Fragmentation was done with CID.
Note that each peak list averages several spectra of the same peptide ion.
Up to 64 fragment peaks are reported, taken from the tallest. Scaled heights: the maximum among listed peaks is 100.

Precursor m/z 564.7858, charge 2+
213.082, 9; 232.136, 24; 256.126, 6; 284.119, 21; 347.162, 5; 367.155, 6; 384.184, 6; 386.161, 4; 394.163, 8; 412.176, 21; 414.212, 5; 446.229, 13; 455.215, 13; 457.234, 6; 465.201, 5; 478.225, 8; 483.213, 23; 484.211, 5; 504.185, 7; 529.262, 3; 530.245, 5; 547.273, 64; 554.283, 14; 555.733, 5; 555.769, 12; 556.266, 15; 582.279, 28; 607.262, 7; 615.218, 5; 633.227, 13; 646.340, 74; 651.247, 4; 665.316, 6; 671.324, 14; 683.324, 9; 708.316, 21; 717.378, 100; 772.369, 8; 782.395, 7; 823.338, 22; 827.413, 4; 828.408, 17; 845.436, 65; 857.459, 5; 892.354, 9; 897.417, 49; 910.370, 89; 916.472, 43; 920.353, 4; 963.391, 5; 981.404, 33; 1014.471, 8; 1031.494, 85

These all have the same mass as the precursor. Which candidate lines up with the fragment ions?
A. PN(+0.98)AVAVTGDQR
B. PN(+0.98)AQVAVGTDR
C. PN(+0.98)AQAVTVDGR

Choose C, PN(+0.98)AQAVTVDGR. Series b and y, matched ions: 5 for A, 9 for B and 17 for C.

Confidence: very strong
Peak annotations: y7 = 717.38, y10 = 1031.49, y6 = 646.34, y8 = 845.44, y5 = 547.27, b9 = 897.42, y9 = 916.47, b6 = 582.28, y2 = 232.14, b5 = 483.21, b3 = 284.12, b4 = 412.18, y8-NH3 = 828.41, parent-NH3²⁺ = 556.27, a6 = 554.28, y4 = 446.23, a5 = 455.22, parent-H2O²⁺ = 555.77, b2 = 213.08, b7 = 683.32, y10-NH3 = 1014.47, b4-H2O = 394.16, b8 = 782.40, a3 = 256.13, b7-H2O = 665.32, a4 = 384.18, y3 = 347.16, y5-NH3 = 530.25, b5 13C = 484.21, b5-H2O = 465.20, y8-H2O²⁺ = 414.21, internal-N(+0.98)AQA = 386.16, y5-H2O = 529.26